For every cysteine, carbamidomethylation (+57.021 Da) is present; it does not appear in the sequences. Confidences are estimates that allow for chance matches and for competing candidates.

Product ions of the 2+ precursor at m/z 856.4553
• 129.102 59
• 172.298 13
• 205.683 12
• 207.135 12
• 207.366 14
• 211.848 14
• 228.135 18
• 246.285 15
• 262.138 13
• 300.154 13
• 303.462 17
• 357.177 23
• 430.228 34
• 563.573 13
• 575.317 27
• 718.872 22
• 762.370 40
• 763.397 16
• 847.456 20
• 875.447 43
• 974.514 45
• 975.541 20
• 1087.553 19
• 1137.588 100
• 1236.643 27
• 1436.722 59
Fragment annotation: 762.370 = y7; 875.447 = y8 +L; 974.514 = y9 +V; 1137.588 = y10 +Y; 1236.643 = y11 +V; 1436.722 = y13 +AE; 718.872 = y13++; 575.317 = b5; 847.456 = parent-H2O++; 300.154 = int(AEV)
Likeliest peptide: FKAEVYVLSKEEGGR (prob. 0.90)
Modifications: none | Precursor error: +1.1 ppm | Cleavages seen: 6 of 14 | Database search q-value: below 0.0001 | From protein: Elongation factor Tu (tuf, A0ABN3ZL50) | Protein positions: 307-321 | Taxon: Bacillus atrophaeus | Measured neutral mass: 1710.896 Da

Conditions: The analysed material came from Bacillus atrophaeus ATCC 9372. Experimental condition: strain: ATCC 9372; material: spores; extract: SDS-PAGE single band, trypsin digest. The peptides result from digestion with trypsin. Spectra from Q Exactive HF.